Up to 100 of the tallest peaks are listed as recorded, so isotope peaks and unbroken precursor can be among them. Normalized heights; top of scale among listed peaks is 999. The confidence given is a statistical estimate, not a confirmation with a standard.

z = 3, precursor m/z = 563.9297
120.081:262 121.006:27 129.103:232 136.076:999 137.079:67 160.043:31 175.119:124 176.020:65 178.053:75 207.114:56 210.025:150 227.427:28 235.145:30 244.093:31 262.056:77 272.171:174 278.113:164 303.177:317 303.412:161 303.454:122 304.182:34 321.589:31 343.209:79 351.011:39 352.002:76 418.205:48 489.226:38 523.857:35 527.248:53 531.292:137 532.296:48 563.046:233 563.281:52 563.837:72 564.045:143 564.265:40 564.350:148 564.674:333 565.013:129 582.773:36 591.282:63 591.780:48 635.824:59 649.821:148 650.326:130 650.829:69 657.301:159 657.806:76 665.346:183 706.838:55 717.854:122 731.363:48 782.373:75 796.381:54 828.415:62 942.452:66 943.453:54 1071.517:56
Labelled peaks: 175.119 [y(1) +R], 272.171 [y(2) +P], 343.209 [y(3) +A], 665.346 [y(6) +GQH], 828.415 [y(7) +Y], 942.452 [y(8) +N], 657.301 [y(11)++ +DQQ], 706.838 [y(12)++ +V], 278.113 [b(3) +GGY], 527.248 [y(9)-NH3++], 244.093 [internal DQ], 136.076 [immonium Y], 137.079 [immonium Y iso1], 657.806 [y(11)++ iso1], 943.453 [y(8) iso1]
Hits:
#1 GGYVDQQNYGQHAPR, 99%
Calculated monoisotopic mass: 1688.7655 Da | Error: +1.0 ppm | Matched intensity: 36% | Measured neutral mass: 1688.767 Da | Stretches of unproven order: G1-Y3, D5-Q7, G10-H12

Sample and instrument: Sample organism: Drosophila virilis. The study asks how the dosage compensation complex selects X-chromosome binding sites in Drosophila virilis compared with D. melanogaster. FLAG-tagged virilis MSL2 was affinity-purified and its interacting proteins identified by label-free mass spectrometry against FLAG-only control pull-downs, with 4 biological replicates each. Conditions of this sample: treatment: FLAG-only control pull-down; extract: anti-FLAG affinity purification, on-bead tryptic digest. The digestion used trypsin. Precursors were fragmented using HCD; instrument: Q Exactive HF.